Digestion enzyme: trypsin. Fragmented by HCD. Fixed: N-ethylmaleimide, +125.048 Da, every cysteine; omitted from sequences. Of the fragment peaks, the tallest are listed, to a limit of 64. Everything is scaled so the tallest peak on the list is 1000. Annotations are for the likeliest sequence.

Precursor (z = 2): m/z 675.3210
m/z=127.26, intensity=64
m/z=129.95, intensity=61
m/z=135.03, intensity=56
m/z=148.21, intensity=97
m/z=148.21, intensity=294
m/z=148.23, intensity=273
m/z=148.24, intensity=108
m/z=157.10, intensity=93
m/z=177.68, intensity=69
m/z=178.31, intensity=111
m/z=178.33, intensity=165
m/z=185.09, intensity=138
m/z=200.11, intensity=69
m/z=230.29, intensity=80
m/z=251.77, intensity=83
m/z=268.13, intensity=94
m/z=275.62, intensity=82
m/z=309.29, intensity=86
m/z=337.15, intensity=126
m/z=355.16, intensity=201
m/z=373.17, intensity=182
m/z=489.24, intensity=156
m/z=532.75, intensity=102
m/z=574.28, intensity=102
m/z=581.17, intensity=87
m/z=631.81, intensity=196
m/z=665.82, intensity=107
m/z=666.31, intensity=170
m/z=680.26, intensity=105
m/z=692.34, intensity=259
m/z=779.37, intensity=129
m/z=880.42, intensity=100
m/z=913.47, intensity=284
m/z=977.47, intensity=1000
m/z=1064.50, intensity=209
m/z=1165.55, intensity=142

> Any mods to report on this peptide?
Yes, this peptide has oxidation on M11.

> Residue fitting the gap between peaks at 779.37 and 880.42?
Spacing 101.05 -> threonine (T), residue mass 101.05.

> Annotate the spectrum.
157.10 a2 | 185.09 b2 | 268.13 b3-H2O | 355.16 b4-H2O | 373.17 b4 | 489.24 y9^2 | 532.75 y10^2 | 574.28 y11-H2O^2 | 631.81 y12^2 | 666.31 parent-H2O^2 | 692.34 y6 | 779.37 y7 | 880.42 y8 | 913.47 y9-CH4SO | 977.47 y9 | 1064.50 y10 | 1165.55 y11

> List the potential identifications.
SPTSPTSPSSM[+15.9949]VR (0.99)

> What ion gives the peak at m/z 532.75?
m/z 532.75, ion y10^2, the last 10 residues (SPTSPSSMVR), charge 2+.

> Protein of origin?
F-box domain-containing protein (AAT19DRAFT_10508, A0A2S9ZYX9, Rhodotorula toruloides), residues 809 to 821; it is shared, with other genes numbering 1.

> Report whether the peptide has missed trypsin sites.
None present.

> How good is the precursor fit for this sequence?
The deviation from the calculated m/z of 675.3219 is -1.4 ppm.